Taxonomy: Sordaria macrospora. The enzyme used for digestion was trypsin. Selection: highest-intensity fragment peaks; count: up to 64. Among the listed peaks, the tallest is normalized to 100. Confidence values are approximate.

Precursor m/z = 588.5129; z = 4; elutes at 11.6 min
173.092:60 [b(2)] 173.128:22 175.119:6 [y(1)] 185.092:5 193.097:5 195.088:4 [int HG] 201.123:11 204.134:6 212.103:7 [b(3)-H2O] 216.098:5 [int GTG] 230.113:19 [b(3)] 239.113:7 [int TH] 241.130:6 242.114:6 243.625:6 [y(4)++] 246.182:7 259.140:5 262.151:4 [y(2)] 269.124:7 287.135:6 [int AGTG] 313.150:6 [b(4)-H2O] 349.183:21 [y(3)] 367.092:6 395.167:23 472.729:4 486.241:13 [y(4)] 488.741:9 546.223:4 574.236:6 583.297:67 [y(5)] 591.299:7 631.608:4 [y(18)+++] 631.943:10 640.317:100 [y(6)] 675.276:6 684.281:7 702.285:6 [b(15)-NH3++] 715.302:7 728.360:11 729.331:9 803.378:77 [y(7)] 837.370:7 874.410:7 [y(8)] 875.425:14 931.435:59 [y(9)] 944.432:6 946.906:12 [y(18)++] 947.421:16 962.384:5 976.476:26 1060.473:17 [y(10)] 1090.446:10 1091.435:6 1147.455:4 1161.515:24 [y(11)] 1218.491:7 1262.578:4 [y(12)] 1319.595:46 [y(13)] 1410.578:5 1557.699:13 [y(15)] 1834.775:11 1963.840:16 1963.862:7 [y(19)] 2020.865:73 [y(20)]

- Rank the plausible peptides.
  TAGTGAGYN(+0.98)THGTTEGAYGPHSSR, probable, 90%

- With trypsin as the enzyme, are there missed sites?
  No.

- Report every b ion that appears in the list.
  b2 and b3.